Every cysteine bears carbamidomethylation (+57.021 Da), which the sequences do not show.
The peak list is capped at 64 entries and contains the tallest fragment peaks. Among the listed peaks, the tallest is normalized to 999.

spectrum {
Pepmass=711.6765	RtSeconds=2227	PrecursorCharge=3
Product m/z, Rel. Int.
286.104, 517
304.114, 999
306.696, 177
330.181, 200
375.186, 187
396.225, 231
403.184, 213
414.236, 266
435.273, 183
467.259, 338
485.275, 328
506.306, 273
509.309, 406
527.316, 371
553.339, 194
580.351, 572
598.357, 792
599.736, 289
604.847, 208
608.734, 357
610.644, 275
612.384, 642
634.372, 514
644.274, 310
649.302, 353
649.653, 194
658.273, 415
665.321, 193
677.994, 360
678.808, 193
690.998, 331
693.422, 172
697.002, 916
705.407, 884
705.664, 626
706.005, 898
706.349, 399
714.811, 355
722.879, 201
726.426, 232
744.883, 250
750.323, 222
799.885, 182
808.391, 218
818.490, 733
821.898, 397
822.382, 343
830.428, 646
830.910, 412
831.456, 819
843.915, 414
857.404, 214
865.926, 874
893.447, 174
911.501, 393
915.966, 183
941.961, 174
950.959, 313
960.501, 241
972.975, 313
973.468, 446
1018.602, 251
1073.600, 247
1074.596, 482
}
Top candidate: TSDVAGDGTTTATVLAQAIFR + a calcium ion in place of two protons (+37.947 Da) (site open) (confidence 40%)
Assignments: 435.27 (y3), 506.31 (y4), 634.37 (y5), 705.41 (y6), 818.49 (y7), 1018.60 (y9), 865.93 (y17^2+), 610.64 (y18^3+), 972.98 (y19^2+), 677.99 (y20^3+), 304.11 (b3), 403.18 (b4), 821.90 (y16-17^2+), 286.10 (b3-18), 375.19 (a4), 706.01 (precursor-17^3+), 973.47 (y19^2+ M+1)

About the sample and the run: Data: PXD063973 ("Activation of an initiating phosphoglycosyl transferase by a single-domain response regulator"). Sample organism: Myxococcus xanthus DK 1622. Experimental condition: strain: DK1622 background; material: cells. Proteins were subjected to digestion with trypsin. The spectra come from Orbitrap Exploris 480, and fragmentation was by HCD.